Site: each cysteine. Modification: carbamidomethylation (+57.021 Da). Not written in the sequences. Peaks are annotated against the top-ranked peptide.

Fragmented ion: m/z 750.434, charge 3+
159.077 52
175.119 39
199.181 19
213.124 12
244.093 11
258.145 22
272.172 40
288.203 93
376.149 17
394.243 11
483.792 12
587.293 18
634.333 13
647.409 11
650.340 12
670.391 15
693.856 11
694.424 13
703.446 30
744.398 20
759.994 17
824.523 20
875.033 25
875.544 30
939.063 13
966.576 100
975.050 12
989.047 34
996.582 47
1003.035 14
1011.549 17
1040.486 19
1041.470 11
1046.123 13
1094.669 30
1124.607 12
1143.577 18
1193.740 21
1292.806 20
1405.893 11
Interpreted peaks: 966.576 (y9), 288.203 (y2), 159.077 (b2), 996.582 (y18²⁺), 175.119 (y1), 1094.669 (y10), 703.446 (y13²⁺), 875.033 (y16²⁺), 258.145 (b3), 1193.740 (y11), 1292.806 (y12), 824.523 (y15²⁺), 759.994 (y14²⁺), 670.391 (y6), 939.063 (y17²⁺), 1046.123 (y19²⁺), 483.792 (y9²⁺), 244.093 (internal-DQ), 1405.893 (y13)
Sequence: SAVDQTEIIVVKPAKGPIDLR
Reliability: secure
Not ruled out: none
PTMs: none
Molecular formula: C100H173N27O31
From protein: Uncharacterized protein (FRAAL1951, Q0RPD2)
Position in protein: 13-33
Neutral mass: 2248.280 Da

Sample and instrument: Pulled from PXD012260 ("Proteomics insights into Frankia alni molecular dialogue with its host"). Sample species: Frankia alni ACN14a. The sample: strain: ACN14a. The protease used was trypsin. The instrument in this experiment was Q Exactive.